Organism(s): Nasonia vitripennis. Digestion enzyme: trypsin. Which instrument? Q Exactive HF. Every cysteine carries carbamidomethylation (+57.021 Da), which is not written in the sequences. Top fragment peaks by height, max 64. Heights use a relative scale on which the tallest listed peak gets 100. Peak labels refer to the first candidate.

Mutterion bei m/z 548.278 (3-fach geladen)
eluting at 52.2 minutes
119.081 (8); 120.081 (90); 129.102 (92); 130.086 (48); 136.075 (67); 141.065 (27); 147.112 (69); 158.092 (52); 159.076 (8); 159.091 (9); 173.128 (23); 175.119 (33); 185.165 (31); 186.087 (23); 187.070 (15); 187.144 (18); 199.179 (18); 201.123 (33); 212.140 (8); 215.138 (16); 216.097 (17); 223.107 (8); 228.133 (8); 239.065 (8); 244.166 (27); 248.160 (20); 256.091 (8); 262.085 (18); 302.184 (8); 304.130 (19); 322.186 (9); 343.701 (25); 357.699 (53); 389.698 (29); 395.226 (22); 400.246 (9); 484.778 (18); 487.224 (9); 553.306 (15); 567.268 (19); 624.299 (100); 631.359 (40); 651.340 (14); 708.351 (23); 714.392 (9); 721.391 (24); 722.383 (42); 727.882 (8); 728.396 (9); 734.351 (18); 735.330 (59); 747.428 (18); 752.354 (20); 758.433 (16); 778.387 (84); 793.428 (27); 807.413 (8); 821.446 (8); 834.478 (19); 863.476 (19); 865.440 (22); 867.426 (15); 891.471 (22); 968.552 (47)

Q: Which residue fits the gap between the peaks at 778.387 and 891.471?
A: Observed 113.084, residue mass 113.084, matched to leucine or isoleucine (L/I).

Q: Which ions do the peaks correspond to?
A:
y1 +K	147.112
y2 +T	248.160
y3 +F	395.226
y6 +GGD	624.299
y7 +Q	752.354
y8 +I	865.440
b5	631.359
b6 +M(ox)	778.387
b6 2+	389.698
b7 +I	891.471
y1-H2O	129.102
y1-NH3	130.086
y7-H2O	734.351
y7-NH3	735.330
b6-CH4SO	714.392
a2	185.165
a7	863.476
QG-CO internal	158.092
QG internal	186.087
imm(F)	120.081

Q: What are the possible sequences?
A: VIRDFM(ox)IQGGDFTK
Confidence: 99%

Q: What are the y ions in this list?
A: y1, y2, y3, y6, y7 and y8.